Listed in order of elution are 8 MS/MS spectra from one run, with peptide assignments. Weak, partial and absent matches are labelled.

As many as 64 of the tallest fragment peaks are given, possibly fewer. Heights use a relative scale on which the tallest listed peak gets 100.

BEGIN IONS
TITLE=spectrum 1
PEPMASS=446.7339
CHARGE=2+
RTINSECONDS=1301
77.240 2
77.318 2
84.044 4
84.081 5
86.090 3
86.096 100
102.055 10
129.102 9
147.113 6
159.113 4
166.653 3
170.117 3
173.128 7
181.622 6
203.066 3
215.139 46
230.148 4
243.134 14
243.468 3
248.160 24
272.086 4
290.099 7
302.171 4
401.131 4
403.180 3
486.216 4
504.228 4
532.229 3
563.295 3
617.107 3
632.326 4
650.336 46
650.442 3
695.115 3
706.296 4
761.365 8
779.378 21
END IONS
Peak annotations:
- 147.113: y1+
- 248.160: y2+
- 650.336: y6+
- 779.378: y7+
- 243.134: b2+
- 532.229: b5+
- 129.102: y1-H2O+
- 230.148: y2-H2O+
- 632.326: y6-H2O+
- 761.365: y7-H2O+
- 215.139: a2+
- 302.171: a3+
- 504.228: a5+
- 203.066: int SD
- 272.086: int SDS-H2O
- 290.099: int SDS
- 403.180: int SDSL
- 84.044: E-H2O immonium
- 84.081: K-NH3 immonium
- 86.096: L/I immonium
- 102.055: E immonium
Sequences that fit: {"LESDSLTK": 0.95}
Share of listed intensity explained: 85% | Measured neutral mass: 891.453 Da

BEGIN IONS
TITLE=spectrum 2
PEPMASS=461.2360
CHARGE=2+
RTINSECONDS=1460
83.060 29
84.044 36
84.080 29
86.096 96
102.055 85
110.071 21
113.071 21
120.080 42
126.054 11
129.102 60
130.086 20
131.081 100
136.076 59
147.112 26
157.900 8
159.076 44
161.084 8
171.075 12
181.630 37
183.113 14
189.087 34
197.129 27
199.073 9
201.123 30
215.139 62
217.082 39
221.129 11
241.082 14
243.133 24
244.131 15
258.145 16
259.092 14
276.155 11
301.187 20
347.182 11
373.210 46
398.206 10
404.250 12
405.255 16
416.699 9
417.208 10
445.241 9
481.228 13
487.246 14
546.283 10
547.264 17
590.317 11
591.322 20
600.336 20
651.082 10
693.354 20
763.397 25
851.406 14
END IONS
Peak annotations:
- 147.112: y1+
- 276.155: y2+
- 373.210: y3+
- 487.246: y4+
- 244.131: y4++
- 600.336: y5+
- 763.397: y6+
- 159.076: b2+
- 129.102: y1-H2O+
- 130.086: y1-NH3+
- 258.145: y2-H2O+
- 417.208: b4-H2O+
- 131.081: a2+
- 84.044: E-H2O immonium
- 84.080: K-NH3 immonium
- 86.096: L/I immonium
- 102.055: E immonium
- 136.076: Y immonium
Sequences that fit: {"SAYLNPEK": 0.95}
Share of listed intensity explained: 52% | Measured neutral mass: 920.457 Da

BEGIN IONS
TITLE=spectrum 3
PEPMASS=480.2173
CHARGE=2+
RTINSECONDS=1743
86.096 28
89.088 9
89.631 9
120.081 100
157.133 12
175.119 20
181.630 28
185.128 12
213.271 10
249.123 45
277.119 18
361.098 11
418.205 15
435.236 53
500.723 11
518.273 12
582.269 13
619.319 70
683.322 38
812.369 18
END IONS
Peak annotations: none made
Sequences that fit: unidentified
Measured neutral mass: 958.420 Da

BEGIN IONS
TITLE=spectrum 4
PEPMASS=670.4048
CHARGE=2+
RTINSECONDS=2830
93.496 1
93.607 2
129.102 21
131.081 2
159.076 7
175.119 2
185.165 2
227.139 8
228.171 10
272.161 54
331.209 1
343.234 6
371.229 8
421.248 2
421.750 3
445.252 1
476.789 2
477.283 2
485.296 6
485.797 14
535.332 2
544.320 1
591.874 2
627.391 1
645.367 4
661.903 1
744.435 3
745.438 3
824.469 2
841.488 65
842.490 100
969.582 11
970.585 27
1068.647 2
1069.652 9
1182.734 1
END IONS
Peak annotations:
- 175.119: y1+
- 331.209: y3+
- 445.252: y4+
- 544.320: y5+
- 645.367: y6+
- 744.435: y7+
- 841.488: y8+
- 421.248: y8++
- 969.582: y9+
- 485.296: y9++
- 1068.647: y10+
- 159.076: b2+
- 272.161: b3+
- 371.229: b4+
- 824.469: y8-NH3+
- 131.081: a2+
- 343.234: a4+
- 228.171: int VK
Sequences that fit: {"SALVKPVTVNVGR": 0.99}
Share of listed intensity explained: 48% | Measured neutral mass: 1338.795 Da

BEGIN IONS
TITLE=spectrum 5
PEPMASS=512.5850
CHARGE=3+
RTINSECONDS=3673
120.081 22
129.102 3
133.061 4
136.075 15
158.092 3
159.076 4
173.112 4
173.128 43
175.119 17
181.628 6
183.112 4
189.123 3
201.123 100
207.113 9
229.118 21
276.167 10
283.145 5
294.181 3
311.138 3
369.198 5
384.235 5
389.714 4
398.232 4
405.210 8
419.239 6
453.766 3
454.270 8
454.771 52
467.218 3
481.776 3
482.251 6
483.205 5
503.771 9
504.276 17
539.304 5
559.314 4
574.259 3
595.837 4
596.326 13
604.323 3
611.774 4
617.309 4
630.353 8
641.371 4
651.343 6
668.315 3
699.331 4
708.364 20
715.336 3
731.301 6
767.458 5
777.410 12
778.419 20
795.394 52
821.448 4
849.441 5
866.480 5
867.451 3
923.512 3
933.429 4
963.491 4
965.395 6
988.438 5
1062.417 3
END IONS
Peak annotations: none made
Sequences that fit: none found
Measured neutral mass: 1534.733 Da
Some peaks fit a peptide that may have been co-isolated: DLSGFVETR/2 at m/z 512.26, with y1+ 175.119, b2+ 229.118, y2+ 276.167, y3+ 405.210, y4+ 504.276, y5+ 651.343, y6+ 708.364, y7+ 795.394

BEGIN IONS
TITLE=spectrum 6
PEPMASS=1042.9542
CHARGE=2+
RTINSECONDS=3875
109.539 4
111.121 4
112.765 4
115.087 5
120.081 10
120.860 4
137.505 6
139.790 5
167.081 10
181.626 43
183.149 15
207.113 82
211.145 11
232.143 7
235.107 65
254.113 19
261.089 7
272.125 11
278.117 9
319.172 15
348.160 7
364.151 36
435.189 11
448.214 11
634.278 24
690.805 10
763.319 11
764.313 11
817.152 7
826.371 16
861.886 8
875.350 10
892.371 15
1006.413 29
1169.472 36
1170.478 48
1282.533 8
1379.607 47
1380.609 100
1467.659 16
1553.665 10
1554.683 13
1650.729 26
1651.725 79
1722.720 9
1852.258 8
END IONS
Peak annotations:
- 232.143: y2+
- 319.172: y3+
- 448.214: y4+
- 634.278: y6+
- 763.319: y7+
- 892.371: y8+
- 1006.413: y9+
- 1169.472: y10+
- 1282.533: y11+
- 1379.607: y12+
- 1553.665: y14+
- 1650.729: y15+
- 235.107: b2+
- 364.151: b3+
- 435.189: b4+
- 875.350: y8-NH3+
- 207.113: a2+
- 183.149: int PI-CO
- 211.145: int PI
- 254.113: int PSS-H2O
- 272.125: int PSS
- 120.081: F immonium
- 1170.478: y10+ iso1
Sequences that fit: {"SFEAPSSPIYNEEGEESGR": 0.99}
Share of listed intensity explained: 59% | Measured neutral mass: 2083.894 Da

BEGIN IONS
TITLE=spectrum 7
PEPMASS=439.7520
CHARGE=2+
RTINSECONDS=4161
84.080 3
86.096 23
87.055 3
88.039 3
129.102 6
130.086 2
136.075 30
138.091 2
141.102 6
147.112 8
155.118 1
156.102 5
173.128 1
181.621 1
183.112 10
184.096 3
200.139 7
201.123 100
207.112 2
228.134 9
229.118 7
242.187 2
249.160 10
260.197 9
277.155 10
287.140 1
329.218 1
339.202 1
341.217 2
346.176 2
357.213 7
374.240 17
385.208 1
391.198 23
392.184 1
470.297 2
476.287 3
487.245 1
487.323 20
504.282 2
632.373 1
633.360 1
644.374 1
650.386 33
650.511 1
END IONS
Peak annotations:
- 147.112: y1+
- 260.197: y2+
- 374.240: y3+
- 487.323: y4+
- 650.386: y5+
- 229.118: b2+
- 392.184: b3+
- 129.102: y1-H2O+
- 130.086: y1-NH3+
- 242.187: y2-H2O+
- 357.213: y3-NH3+
- 470.297: y4-NH3+
- 633.360: y5-NH3+
- 88.039: a1+
- 201.123: a2+
- 200.139: int LN-CO
- 228.134: int LN
- 249.160: int LY-CO
- 277.155: int LY
- 341.217: int LNL
- 391.198: int YLN
- 504.282: int LYLN
- 84.080: K-NH3 immonium
- 86.096: L/I immonium
- 87.055: N immonium
- 136.075: Y immonium
Sequences that fit: {"DLYLNLK": 0.80}
Measured neutral mass: 877.489 Da

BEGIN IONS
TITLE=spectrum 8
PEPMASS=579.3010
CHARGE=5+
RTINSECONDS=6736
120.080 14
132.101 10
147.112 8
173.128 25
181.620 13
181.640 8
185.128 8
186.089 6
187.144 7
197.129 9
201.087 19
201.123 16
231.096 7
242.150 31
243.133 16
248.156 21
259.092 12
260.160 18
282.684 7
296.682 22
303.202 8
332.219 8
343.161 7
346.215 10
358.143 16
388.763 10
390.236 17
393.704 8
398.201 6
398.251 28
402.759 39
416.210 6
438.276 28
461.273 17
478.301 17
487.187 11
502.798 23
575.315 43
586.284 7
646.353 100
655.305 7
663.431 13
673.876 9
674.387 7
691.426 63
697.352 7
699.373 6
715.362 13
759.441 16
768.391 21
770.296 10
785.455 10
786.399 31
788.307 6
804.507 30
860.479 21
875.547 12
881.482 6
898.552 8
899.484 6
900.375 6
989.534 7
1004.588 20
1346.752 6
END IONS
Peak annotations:
- 147.112: y1+
- 303.202: y3+
- 390.236: y4+
- 461.273: y5+
- 575.315: y6+
- 646.353: y7+
- 759.441: y8+
- 860.479: y9+
- 989.534: y10+
- 398.251: b3+
- 248.156: b4++
- 296.682: b5++
- 691.426: b6+
- 346.215: b6++
- 804.507: b7+
- 402.759: b7++
- 875.547: b8+
- 438.276: b8++
- 1004.588: b9+
- 502.798: b9++
- 1346.752: b12+
- 673.876: b12++
- 663.431: a6+
- 185.128: int LA
- 186.089: int AN
- 197.129: int PV
- 201.087: int AE
- 231.096: int ET
- 243.133: int EL
- 259.092: int EE
- 343.161: int LND
- 358.143: int PME
- 478.301: int PPVLA
- 487.187: int PMEE
Sequences that fit: {"QRIPPVLAELNDPMEEAETIANASGVK": 0.98}
Share of listed intensity explained: 67% | Measured neutral mass: 2891.469 Da

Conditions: The sample is from Arabidopsis thaliana. Conditions of this sample: genotype: DCS2 overexpression (YFP tag); treatment: immunoprecipitation bait DCS2 (YFP tag). The peptides result from digestion with trypsin. The instrument was Orbitrap Fusion, and the fragmentation method was HCD.